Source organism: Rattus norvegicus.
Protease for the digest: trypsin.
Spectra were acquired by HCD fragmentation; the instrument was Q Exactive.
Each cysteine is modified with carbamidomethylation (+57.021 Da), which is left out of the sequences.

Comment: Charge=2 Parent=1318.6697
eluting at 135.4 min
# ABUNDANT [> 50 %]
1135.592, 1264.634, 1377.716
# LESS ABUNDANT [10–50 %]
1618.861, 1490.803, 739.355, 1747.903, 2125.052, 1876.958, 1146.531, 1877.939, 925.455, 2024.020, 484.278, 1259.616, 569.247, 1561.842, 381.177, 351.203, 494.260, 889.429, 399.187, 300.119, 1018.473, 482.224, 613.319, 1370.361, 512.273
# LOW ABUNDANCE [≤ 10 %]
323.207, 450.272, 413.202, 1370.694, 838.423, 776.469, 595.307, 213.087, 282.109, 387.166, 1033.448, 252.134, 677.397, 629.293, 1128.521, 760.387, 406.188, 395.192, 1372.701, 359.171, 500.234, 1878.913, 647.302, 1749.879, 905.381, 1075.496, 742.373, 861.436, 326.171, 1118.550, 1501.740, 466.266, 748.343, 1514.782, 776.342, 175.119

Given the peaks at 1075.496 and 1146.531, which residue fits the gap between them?
gap=71.035; residue=alanine (A); residue mass=71.037

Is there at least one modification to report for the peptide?
No, nothing to report.

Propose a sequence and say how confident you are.
LPDSVTFEEGALIEPLSVGIYACR (99%)

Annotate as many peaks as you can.
y10 = 1135.592; y11 = 1264.634; y12 = 1377.716; y15 = 1618.861; y13 = 1490.803; y6 = 739.355; y16 = 1747.903; y19 = 2125.052; y17 = 1876.958; b11 = 1146.531; y8 = 925.455; y18 = 2024.020; a5 = 484.278; b12 = 1259.616; y4 = 569.247; y14 = 1561.842; b5-H2O = 494.260; b8 = 889.429; int. PDSV = 399.187; int. PDS = 300.119; b9 = 1018.473; b6 = 613.319; b5 = 512.273; b4 = 413.202; y7 = 838.423; b6-H2O = 595.307; int. PD = 213.087; int. PDS-H2O = 282.109; b11-H2O = 1128.521; b7 = 760.387; y3 = 406.188; b4-H2O = 395.192; b13 = 1372.701; int. PDSVT = 500.234; int. PDSVTF = 647.302; b10 = 1075.496; b7-H2O = 742.373; a8 = 861.436; b3 = 326.171; b14 = 1501.740; y1 = 175.119